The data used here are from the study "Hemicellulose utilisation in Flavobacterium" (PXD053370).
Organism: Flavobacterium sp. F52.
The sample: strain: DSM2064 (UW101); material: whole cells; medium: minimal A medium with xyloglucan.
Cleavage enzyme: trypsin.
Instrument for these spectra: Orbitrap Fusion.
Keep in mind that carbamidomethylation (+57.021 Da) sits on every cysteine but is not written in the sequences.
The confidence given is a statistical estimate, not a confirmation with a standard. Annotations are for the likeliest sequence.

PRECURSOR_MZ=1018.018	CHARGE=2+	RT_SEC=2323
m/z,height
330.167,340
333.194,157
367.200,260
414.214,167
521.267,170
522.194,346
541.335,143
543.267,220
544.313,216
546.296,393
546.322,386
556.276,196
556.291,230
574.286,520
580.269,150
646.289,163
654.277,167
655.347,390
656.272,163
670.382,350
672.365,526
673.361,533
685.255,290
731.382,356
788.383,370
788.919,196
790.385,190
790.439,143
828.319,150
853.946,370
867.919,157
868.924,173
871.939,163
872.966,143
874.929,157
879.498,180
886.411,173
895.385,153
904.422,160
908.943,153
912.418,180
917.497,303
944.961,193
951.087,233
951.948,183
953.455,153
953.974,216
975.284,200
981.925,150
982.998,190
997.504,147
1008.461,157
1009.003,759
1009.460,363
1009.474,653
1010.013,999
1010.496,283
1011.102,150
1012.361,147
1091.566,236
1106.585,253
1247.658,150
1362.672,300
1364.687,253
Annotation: 330.167 b3+; 333.194 y2+; 546.296 a5+; 556.276 b5-H2O+; 574.286 b5+; 655.347 b6-H2O+; 672.365 y5+; 673.361 b6+; 731.382 y13++; 788.383 b7+; 944.961 b17++; 997.504 b10-H2O+; 1009.003 prec-H2O++; 1091.566 y9+; 1247.658 y11+; 1362.672 y12+
Best match: ESLMLVDGVAPNHPELWK [fairly high, 90%]
Molecular formula: C92H143N23O27S; Measured neutral mass: 2034.021 Da